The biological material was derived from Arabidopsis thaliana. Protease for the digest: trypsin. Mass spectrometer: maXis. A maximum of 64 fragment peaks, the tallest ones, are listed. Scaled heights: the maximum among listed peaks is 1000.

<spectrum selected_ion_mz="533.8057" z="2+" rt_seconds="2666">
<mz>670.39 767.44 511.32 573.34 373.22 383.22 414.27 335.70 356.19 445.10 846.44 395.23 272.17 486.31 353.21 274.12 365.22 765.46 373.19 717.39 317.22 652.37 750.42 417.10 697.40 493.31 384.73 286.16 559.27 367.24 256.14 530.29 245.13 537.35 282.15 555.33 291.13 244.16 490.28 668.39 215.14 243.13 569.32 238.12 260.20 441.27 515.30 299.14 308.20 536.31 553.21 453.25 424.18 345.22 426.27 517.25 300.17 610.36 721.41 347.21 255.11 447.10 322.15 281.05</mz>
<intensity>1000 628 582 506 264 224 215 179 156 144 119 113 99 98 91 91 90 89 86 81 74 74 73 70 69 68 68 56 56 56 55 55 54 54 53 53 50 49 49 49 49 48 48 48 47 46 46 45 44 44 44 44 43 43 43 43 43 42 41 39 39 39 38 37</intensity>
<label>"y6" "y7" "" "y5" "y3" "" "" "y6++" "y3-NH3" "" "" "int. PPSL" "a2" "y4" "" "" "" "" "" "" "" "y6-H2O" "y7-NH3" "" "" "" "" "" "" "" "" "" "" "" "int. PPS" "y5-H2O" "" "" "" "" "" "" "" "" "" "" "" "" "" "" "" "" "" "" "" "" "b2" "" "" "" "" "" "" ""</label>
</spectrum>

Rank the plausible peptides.
  LWPPSLPTR, probability 0.99

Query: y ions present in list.
y3, y4, y5, y6 and y7.

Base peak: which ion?
The ion y6 accounts for m/z 670.39: the last 6 residues (PSLPTR), charge 1+.

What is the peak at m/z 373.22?
m/z 373.22: y3, the last 3 residues (PTR), charge 1+.

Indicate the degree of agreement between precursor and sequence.
Calculation gives m/z 533.8058, hence an error of -0.3 ppm.